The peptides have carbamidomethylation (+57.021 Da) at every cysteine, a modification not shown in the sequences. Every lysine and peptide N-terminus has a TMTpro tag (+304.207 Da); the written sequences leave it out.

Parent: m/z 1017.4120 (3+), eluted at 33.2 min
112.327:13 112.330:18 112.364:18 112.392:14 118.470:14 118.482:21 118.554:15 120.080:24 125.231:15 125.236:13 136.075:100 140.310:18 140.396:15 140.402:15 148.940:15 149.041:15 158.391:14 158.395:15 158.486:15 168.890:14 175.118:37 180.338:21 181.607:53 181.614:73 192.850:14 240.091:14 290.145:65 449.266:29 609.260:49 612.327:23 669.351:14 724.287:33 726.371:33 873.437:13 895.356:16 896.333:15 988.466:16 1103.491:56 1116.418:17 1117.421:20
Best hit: GSYGGFDDYGGYNNYGYGN(deam)DGFDDR
Match confidence: highly likely
Next best: nothing close
Modified residues: deamidation on N19
Molecular formula: C128[13C]7H173N31[15N]2O49
Monoisotopic mass: 3049.2235 Da
Matched intensity: 54%
Bonds covered: 13 of 24
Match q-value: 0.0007
Source protein: Isoform 2 of Heterogeneous nuclear ribonucleoprotein H3 (HNRNPH3, P31942-2)
Species: Homo sapiens
Precursor neutral mass: 3049.214 Da
Interpreted peaks: 136.08 = immonium Y, 290.15 = y2, 1103.49 = b8, 609.26 = y5, 175.12 = y1, 724.29 = y6, 726.37 = b5, 449.27 = b2, 120.08 = immonium F, 612.33 = b3, 1117.42 = y10 isotope, 1116.42 = y10, 988.47 = b7, 896.33 = y8, 669.35 = b4, 873.44 = b6

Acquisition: The sample is from Homo sapiens. Sample conditions: material: Merkel cell carcinoma cells. Protease: trypsin. MS/MS on Orbitrap Eclipse, fragmentation by HCD.